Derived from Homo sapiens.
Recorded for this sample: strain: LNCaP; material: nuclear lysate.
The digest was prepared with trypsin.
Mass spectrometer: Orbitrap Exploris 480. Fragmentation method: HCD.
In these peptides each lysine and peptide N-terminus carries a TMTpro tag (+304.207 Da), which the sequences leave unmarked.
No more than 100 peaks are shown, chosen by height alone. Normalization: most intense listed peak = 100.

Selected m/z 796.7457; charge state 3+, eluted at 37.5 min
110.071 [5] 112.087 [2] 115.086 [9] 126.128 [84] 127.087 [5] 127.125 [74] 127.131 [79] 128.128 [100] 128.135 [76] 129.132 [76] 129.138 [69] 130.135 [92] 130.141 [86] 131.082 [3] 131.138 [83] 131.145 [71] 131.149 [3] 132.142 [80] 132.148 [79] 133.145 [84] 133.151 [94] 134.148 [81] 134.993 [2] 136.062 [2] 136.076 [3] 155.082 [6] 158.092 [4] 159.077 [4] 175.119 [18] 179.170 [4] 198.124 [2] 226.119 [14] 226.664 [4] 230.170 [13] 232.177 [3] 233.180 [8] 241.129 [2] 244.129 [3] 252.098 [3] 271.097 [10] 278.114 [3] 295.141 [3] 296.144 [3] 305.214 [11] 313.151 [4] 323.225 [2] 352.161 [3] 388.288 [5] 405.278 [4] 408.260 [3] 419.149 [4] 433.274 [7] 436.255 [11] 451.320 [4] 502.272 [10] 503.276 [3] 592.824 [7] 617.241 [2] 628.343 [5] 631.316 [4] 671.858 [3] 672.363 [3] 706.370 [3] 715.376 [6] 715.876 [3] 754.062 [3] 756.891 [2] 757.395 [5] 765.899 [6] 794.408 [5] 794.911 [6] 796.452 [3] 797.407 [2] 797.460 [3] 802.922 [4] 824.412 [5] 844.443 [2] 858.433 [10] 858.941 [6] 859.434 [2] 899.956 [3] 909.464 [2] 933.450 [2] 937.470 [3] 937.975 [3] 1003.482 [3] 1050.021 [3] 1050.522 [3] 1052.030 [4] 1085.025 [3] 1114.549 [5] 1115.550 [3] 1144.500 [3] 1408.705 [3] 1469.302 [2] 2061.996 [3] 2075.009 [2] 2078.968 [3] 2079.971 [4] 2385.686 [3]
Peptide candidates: {"MPPRTPAEASSTGQTGPQSAL": "90%"}
Mods: only the fixed ones; Calculated monoisotopic mass: 2387.2076 Da; Precursor error: +3.2 ppm; Explained intensity: 84%; Bonds covered: 9 of 20; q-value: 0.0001; Precursor neutral mass: 2387.215 Da; Stretches of unproven order: P2-E8, Q14-G16, P17-Q18, S19-L21
What each peak is: R-NH3 immonium 112.087, reporter ion 126.128, reporter ion 127.125, reporter ion 127.131, reporter ion 128.128, reporter ion 128.135, reporter ion 129.132, reporter ion 129.138, reporter ion 130.135, reporter ion 130.141, reporter ion 131.138, reporter ion 131.145, reporter ion 131.149, reporter ion 132.142, reporter ion 132.148, reporter ion 133.145, reporter ion 133.151, reporter ion 134.148, cleaved tag 305.214, a1 408.260, b1 436.255, b8²⁺ 592.824, b9²⁺ 628.343, b10²⁺ 671.858, b10²⁺ M+1 672.363, b11-H2O²⁺ 706.370, b11²⁺ 715.376, b11²⁺ M+1 715.876, b12-H2O²⁺ 756.891, b12²⁺ 765.899, b13²⁺ 794.408, b13²⁺ M+1 794.911, y9 858.433, y9 M+1 859.434, b15-H2O²⁺ 899.956, b16²⁺ 937.470, b16²⁺ M+1 937.975, b18²⁺ 1050.021, b18²⁺ M+1 1050.522, b19-NH3²⁺ 1085.025